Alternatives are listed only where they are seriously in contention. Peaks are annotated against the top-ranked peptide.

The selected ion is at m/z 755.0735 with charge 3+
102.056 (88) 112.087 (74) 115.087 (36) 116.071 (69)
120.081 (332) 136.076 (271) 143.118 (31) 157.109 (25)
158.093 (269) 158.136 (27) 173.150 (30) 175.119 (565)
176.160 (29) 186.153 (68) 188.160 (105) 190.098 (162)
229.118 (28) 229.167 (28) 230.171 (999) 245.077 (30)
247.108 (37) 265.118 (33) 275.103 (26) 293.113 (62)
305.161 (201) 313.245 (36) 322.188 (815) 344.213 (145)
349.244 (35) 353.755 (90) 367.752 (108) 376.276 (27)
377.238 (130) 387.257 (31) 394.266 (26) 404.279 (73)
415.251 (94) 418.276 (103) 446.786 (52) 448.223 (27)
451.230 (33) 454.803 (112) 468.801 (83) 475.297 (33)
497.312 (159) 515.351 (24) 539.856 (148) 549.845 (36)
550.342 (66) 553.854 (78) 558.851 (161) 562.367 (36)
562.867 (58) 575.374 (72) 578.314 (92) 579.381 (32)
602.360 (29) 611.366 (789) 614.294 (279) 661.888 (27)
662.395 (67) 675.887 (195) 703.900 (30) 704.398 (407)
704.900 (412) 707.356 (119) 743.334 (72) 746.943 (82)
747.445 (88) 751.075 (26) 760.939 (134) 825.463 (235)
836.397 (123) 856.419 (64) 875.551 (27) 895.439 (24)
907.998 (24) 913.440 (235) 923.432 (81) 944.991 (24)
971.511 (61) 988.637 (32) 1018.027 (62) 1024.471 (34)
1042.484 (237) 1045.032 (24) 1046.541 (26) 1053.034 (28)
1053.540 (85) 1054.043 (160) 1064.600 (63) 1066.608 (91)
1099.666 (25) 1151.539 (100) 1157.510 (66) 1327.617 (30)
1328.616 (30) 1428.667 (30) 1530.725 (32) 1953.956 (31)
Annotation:
mz,ion
175.12,y(1) +R
322.19,y(2) +F
451.23,y(3) +E
614.29,y(4) +Y
743.33,y(5) +E
856.42,y(6) +L
913.44,y(7) +G
1042.48,y(8) +E
1157.51,y(9) +D
1327.62,y(11) +GL
1428.67,y(12) +T
377.24,b(1) +(+229.16)-F
367.75,b(2)++ +K(+229.16)
418.28,b(3)++ +T
468.80,b(4)++ +T
497.31,b(5)++ +G
553.85,b(6)++ +L
611.37,b(7)++ +D
675.89,b(8)++ +E
704.40,b(9)++ +G
760.94,b(10)++ +L
825.46,b(11)++ +E
971.51,b(13)++ +YE
157.11,y(1)-H2O
158.09,y(1)-NH3
305.16,y(2)-NH3
895.44,y(7)-H2O
448.22,y(7)-H2O++
1024.47,y(8)-H2O
602.36,b(7)-H2O++
349.24,a(1)
229.12,internal LD
245.08,internal DE
265.12,internal EY-CO
275.10,internal EY-H2O
293.11,internal EY
102.06,Imm-E
112.09,Imm-R-NH3
120.08,Imm-F
136.08,Imm-Y
230.17,tag ion
704.90,b(9)++ isotope
1328.62,y(11) isotope
Peptide call: (+229.16)-FK(+229.16)TTGLDEGLEYEFR (0.99)
PTMs: a TMT 6/10/11-plex tag on the N-terminus and a TMT 6/10/11-plex tag on K2
Calculated monoisotopic mass: 2262.1938 Da
Precursor error: +2.2 ppm
Share of listed intensity explained: 69%
Bonds covered: 14 of 14
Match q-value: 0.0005
Source protein: Titin (Ttn, A2ASS6)
Taxon: Mus musculus
Residues whose order the peaks leave open: none

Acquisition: Source organism: Mus musculus. Conditions of this sample: strain: C57BL/6 background; material: tibialis anterior muscle; health: mixed: healthy and Duchenne muscular dystrophy models; multiplexed genotypes: wild type, mdx, mdx52 (3 mice each); fraction: IEF fraction 49. Proteins were cut into peptides with trypsin. Which instrument and fragmentation? Q Exactive and HCD.